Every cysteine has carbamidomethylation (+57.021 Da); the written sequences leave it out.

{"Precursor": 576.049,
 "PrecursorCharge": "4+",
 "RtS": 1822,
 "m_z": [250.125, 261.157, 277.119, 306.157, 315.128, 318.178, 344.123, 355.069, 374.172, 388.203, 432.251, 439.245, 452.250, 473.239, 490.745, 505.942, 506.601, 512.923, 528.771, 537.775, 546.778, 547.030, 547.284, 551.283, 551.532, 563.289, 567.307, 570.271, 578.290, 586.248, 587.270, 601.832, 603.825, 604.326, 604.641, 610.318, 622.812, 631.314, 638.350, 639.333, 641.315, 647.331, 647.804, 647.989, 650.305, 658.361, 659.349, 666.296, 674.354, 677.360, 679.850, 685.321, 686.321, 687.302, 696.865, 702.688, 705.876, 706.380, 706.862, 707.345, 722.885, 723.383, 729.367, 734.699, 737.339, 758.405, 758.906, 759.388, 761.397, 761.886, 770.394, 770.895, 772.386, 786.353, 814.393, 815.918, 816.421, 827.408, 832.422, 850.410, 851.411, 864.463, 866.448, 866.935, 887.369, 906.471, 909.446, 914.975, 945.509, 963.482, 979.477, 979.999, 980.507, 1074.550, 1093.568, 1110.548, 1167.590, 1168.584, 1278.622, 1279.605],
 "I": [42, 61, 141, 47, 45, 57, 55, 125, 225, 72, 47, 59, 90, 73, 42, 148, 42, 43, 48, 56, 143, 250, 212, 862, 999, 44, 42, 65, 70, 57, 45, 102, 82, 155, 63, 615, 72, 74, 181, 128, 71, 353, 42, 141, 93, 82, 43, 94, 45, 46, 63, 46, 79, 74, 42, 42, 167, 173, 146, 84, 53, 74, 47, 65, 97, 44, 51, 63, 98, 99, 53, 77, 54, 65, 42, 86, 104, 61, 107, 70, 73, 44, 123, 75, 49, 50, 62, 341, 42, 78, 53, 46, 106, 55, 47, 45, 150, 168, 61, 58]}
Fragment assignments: 452.250: y4; 638.350: y6; 388.203: y7 2+; 832.422: y8; 945.509: y9; 1074.550: y10; 537.775: y10 2+; 601.832: y11 2+; 658.361: y12 2+; 439.245: y12 3+; 722.885: y13 2+; 758.405: y14 2+; 505.942: y14 3+; 815.918: y15 2+; 866.448: y16 2+; 914.975: y17 2+; 610.318: y17 3+; 979.477: y18 2+; 734.699: y20 3+; 473.239: b4; 786.353: b7; 528.771: y10-H2O 2+; 906.471: y17-NH3 2+; 866.935: b16-H2O 2+; 723.383: y13 2+ 13C; 758.906: y14 2+ 13C
Best match: VPFEPTDAELKELGHSVASFK
Est. probability: 99%
Alternatives: none found
Mods: none
Calculated monoisotopic mass: 2300.1689 Da
Protein: protein-secreting ATPase (gspE, Q1D9E1)
Residues: 496-516
Protein's organism: Myxococcus xanthus
Observed mass: 2300.167 Da
Order not shown by the fragments: P2-F3, S16-V17, A18-K21
Another precursor seems to contribute: ADQGFLLAHWNLDPK/3 at m/z 575.63, with 315.128: b3; 816.421: b8; 909.446: y7; 1093.568: y9

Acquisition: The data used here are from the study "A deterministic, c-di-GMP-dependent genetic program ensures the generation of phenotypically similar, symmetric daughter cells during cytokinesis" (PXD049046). Organism of origin: Myxococcus xanthus. Sample conditions: material: cells; treatment: biotin 100 µM and cephalexin 35 µg/ml; time: 4 h; medium: 1% CTT liquid medium; extract: streptavidin enrichment of biotinylated proteins, on-bead tryptic digest. Protease for the digest: trypsin. Mass spectrometer Orbitrap Exploris 480, fragmentation HCD.